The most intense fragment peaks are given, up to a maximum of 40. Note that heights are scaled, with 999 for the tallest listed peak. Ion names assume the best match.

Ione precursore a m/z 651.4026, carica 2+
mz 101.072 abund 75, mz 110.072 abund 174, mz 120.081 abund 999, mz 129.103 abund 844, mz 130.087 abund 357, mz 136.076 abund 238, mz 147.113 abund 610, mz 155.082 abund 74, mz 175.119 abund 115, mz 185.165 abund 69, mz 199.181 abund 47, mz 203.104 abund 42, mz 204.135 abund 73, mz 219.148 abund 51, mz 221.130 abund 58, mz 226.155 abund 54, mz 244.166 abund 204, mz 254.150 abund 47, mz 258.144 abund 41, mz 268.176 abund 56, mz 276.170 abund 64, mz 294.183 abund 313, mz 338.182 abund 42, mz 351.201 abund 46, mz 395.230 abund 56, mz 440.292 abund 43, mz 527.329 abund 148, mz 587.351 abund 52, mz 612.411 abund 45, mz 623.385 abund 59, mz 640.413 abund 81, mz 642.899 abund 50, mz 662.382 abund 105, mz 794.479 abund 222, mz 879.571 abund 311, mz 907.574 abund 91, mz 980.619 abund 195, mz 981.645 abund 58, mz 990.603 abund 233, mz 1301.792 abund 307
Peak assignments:
| m/z | ion |
|---|---|
| 147.113 | y1 |
| 294.183 | y2 |
| 395.230 | y3 |
| 662.382 | y6 |
| 587.351 | y10++ |
| 527.329 | b4 |
| 640.413 | b5 |
| 794.479 | b7 |
| 907.574 | b8 |
| 129.103 | y1-H2O |
| 130.087 | y1-NH3 |
| 276.170 | y2-H2O |
| 268.176 | b2-NH3 |
| 623.385 | b5-NH3 |
| 990.603 | b9-H2O |
| 879.571 | a8 |
| 642.899 | p-NH3++ |
| 1301.792 | p |
| 155.082 | internal PG |
| 120.081 | immonium F |
Top candidate: KRIEIPGLTFK
Estimated confidence: 0.90
Other contenders: KRIELPGLTFK 0.10
Modified residues: none
Calculated mass: 1300.7867 Da
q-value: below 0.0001
Precursor neutral mass: 1300.791 Da
Order taken from the database: R2-E4, P6-G7

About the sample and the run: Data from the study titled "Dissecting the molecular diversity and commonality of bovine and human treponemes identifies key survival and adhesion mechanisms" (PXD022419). Experimental condition: material: cell pellet. The sample was digested using trypsin. MS used: Q Exactive.